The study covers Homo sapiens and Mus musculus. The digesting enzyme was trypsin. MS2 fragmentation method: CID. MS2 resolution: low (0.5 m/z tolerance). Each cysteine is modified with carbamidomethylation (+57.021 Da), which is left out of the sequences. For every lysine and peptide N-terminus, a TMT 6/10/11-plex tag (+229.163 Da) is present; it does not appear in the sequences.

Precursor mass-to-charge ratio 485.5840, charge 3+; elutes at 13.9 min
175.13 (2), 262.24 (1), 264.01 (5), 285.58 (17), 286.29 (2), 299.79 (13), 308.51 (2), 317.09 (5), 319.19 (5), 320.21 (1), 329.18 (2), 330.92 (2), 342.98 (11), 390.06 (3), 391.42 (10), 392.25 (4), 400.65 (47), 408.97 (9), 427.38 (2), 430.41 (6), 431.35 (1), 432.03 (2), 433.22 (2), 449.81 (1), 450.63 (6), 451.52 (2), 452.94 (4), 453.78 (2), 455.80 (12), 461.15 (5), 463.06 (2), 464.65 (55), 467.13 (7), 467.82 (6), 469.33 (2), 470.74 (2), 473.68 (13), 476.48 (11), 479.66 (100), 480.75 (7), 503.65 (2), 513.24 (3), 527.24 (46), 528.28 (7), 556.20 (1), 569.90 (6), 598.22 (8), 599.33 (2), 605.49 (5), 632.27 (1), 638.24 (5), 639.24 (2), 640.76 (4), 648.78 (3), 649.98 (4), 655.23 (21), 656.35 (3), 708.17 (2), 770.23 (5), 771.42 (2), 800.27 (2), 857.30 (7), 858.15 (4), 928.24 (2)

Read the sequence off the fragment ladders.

For precursor m/z 485.5840 and charge 3+: neutral mass 1453.730 Da.

y ladder from the C-terminus, baseline water + proton = 19.018:
y1 175.13: +156.11 = R
y3 317.09: +141.96 = maybe A + A
y5 527.24: +210.15 = perhaps L/I + P (order unknown)
y6 655.23: +127.99 = Q
y7 770.23: +115.00 = D
y8 857.30: +87.07 = S
From the end of the y ladder to the whole peptide (MH+): 597.44 = residues not identified by this step

b series (read from the N-terminus; start 1.007, a proton):
b1 390.06: +389.05 = C(+57.02) with the terminal +229.16
b2 461.15: +71.09 = A
b3 598.22: +137.07 = H
b5 800.27: +202.05 = perhaps A + M, or D + S, or T + T (order unknown)
b6 928.24: +127.97 = Q

The steps fix CAHSDQ[gap 210.15][gap 141.96]R, where a mass stands for residues that they leave open.

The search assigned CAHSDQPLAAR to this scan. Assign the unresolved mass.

210.15 = PL (calculated 210.137)
141.96 = AA (calculated 142.074)
Its calculated mass is 1453.730 Da, and the precursor gives 1453.730.

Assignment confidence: very high, 99%
Peak annotations:
y1: 175.13
y5++: 264.01
b3++: 299.79
y3: 317.09
b4++: 342.98
b1: 390.06
b5-H2O++: 391.42
b5++: 400.65
b6-H2O++: 455.80
b2: 461.15
b6++: 464.65
p-H2O+++: 479.66
b7++: 513.24
y5: 527.24
y5 iso1: 528.28
b8++: 569.90
b3: 598.22
b3 iso1: 599.33
b10++: 640.76
y6: 655.23
y6 iso1: 656.35
y7: 770.23
y7 iso1: 771.42
b5: 800.27
y8: 857.30
y8 iso1: 858.15
b6: 928.24